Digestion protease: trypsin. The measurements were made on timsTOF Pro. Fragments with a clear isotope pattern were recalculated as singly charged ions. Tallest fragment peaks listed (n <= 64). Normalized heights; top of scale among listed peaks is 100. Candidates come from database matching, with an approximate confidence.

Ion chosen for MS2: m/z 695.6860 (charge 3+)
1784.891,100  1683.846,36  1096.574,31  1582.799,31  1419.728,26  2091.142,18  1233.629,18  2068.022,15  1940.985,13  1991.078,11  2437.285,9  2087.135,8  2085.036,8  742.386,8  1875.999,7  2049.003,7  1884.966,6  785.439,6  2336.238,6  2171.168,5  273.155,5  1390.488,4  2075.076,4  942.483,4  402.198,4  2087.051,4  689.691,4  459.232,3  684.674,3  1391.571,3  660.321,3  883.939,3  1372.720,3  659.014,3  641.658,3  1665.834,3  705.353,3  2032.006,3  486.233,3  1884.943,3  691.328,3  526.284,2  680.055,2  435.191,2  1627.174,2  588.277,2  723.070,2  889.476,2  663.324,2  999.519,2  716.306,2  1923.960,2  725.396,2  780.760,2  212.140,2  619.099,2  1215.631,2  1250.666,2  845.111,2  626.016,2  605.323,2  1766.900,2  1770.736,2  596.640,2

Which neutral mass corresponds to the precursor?
M = (m/z − 1.00728) × 3 = 2084.036 Da.

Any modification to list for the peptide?
Negative.

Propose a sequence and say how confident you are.
GSGVTTYSVHPGTVHSELTR
Probability: 0.99

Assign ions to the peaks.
[(605.323, "y5"), (742.386, "y6 +H"), (999.519, "y9 +GTV"), (1096.574, "y10 +P"), (1233.629, "y11 +H"), (1419.728, "y13 +SV"), (1582.799, "y14 +Y"), (1683.846, "y15 +T"), (1784.891, "y16 +T"), (1940.985, "y18 +GV"), (402.198, "b5"), (1215.631, "y11-18"), (1665.834, "y15-18"), (1766.900, "y16-18"), (883.939, "y16-18(2+)"), (1923.960, "y18-17"), (486.233, "b10-18(2+)"), (663.324, "b14-18(2+)"), (2085.036, "precursor")]

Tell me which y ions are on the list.
y5, y6, y9, y10, y11, y13, y14, y15, y16 and y18.

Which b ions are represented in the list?
b5.